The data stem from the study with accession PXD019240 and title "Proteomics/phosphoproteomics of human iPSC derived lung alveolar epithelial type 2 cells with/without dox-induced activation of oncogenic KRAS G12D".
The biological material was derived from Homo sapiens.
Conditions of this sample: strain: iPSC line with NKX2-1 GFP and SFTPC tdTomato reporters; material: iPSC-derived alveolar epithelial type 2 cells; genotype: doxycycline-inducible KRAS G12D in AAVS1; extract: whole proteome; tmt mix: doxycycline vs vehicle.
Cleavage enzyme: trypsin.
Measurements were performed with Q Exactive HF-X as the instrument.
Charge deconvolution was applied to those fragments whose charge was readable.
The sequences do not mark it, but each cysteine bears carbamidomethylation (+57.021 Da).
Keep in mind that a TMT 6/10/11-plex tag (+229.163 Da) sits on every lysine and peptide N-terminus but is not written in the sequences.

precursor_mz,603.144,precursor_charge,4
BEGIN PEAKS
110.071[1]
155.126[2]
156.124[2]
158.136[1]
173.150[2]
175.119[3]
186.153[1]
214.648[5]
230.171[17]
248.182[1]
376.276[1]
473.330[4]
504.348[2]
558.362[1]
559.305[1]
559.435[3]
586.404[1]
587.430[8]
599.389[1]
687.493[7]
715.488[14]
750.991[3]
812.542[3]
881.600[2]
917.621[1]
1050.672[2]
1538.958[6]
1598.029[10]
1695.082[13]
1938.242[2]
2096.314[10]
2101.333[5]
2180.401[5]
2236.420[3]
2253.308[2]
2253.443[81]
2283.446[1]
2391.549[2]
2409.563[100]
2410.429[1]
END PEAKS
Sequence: KQPPPKESKPK
Probability correct: 99%
Other contenders: none
Mods: only the fixed ones; Bond coverage: 7 of 10; Source protein: S1 RNA-binding domain-containing protein 1 (SRBD1, Q8N5C6); Precursor neutral mass: 2408.547 Da; Stretches of unproven order: P5-E7, S8-K9
Labelled peaks: 230.17 (cleaved tag); 376.28 (y_1+); 473.33 (y_2+); 559.44 (a_1+); 587.43 (b_1+); 687.49 (a_2+); 715.49 (b_2+); 750.99 (y_7++); 812.54 (b_3+); 917.62 (y_4+); 1598.03 (y_8+); 1695.08 (y_9+); 2409.56 (parent+)